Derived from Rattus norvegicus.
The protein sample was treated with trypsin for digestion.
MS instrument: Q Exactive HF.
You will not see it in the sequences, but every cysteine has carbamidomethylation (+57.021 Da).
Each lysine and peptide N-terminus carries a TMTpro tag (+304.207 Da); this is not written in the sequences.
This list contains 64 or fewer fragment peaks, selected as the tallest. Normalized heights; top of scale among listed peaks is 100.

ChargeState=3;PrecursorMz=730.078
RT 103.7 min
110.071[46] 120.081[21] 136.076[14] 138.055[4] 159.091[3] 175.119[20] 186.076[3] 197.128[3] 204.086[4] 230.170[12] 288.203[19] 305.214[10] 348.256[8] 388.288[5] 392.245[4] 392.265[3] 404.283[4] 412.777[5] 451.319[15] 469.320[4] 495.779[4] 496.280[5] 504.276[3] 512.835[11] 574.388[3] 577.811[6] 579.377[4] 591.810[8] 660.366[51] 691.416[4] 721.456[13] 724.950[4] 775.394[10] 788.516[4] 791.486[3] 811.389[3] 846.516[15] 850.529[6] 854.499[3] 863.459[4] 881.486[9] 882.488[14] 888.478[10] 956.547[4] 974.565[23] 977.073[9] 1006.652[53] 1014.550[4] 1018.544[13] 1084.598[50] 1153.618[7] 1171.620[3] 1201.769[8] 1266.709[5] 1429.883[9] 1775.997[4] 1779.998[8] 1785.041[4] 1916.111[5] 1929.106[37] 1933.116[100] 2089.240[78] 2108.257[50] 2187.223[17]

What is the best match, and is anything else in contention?
SKLS[Phospho]PVLDGVSELR
Confidence: 0.99
Alternatives: none in contention

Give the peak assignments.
[(175.12, "y1"), (288.20, "y2"), (305.21, "cleaved tag"), (392.25, "b1"), (412.78, "b2²⁺"), (469.32, "b3²⁺"), (504.28, "y4"), (660.37, "y6"), (775.39, "y7"), (888.48, "y8"), (1006.65, "b4-H3PO4"), (1084.60, "y10"), (1153.62, "y11-H3PO4"), (1266.71, "y12-H3PO4")]